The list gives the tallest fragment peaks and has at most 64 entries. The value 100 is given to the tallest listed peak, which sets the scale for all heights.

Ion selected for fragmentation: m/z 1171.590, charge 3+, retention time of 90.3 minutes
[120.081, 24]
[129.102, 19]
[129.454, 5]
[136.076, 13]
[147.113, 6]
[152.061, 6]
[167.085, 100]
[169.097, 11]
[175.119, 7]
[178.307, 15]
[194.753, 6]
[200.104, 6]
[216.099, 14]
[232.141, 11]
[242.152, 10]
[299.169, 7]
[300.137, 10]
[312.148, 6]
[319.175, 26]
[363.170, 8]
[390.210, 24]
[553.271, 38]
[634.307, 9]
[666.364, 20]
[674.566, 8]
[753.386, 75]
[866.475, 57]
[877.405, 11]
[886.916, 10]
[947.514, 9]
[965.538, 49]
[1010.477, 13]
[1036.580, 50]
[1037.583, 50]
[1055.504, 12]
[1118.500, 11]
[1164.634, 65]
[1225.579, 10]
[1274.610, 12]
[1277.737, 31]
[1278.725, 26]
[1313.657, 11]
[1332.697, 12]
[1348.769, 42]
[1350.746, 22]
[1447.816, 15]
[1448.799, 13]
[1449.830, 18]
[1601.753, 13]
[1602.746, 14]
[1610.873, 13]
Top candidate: EKMTQIM[+15.9949]FEAFNTPAM[+15.9949]YVAIQAVLSLYASGR
Est. probability: 40%
Other possibilities: EKM[+15.9949]TQIM[+15.9949]FEAFNTPAMYVAIQAVLSLYASGR, 25%; EKM[+15.9949]TQIMFEAFNTPAM[+15.9949]YVAIQAVLSLYASGR, 25%
Protein match: Beta-actin-like protein 2 (ACTBL2, Q562R1)
Organism: Homo sapiens
Neutral mass: 3511.748 Da
Assigned peaks (first sequence): 175.12: y1 | 232.14: y2 | 319.18: y3 | 390.21: y4 | 553.27: y5 | 666.36: y6 | 753.39: y7 | 866.48: y8 | 965.54: y9 | 1036.58: y10 | 1164.63: y11 | 1277.74: y12 | 1348.77: y13 | 1447.82: y14 | 1610.87: y15 | 1225.58: b10 | 1118.50: b19^2+ | 1274.61: b22^2+ | 947.51: y9-18 | 169.10: int. PA | 200.10: int. QA | 216.10: int. NT | 242.15: int. QI | 299.17: int. QAV | 363.17: int. FNT | 120.08: imm. F | 136.08: imm. Y | 1037.58: y10 M+1

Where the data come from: organism=Homo sapiens. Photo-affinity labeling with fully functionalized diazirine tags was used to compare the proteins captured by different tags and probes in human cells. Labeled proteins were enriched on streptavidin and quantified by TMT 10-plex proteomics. Digestion protease: trypsin. Acquisition: HCD on Orbitrap Fusion Lumos.